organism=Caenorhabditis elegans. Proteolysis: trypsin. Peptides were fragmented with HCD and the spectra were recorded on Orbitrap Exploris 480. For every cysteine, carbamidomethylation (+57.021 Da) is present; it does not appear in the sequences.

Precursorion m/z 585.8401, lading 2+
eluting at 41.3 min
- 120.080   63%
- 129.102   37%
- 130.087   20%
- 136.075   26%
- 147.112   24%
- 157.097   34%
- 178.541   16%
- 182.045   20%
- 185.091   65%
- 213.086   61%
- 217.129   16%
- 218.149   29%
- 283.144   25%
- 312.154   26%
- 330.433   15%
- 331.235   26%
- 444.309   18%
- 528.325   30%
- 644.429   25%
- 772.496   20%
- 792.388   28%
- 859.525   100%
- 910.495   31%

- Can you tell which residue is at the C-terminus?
  The residue is lysine (K).

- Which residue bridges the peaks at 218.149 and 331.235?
  The gap amounts to 113.086; the matching residue is leucine or isoleucine (L/I) at residue mass 113.084.

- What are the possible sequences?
  DPVSQSLLIAK
Posterior probability: 99%

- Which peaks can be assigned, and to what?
  129.102: y1-H2O, 130.087: y1-NH3, 147.112: y1, 185.091: a2, 213.086: b2, 218.149: y2, 312.154: b3, 331.235: y3, 528.325: y10^2, 644.429: y6, 772.496: y7, 859.525: y8

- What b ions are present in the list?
  b2 and b3.

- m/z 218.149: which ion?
  mz=218.149; ion=y2; description=the last 2 residues (AK), charge 1+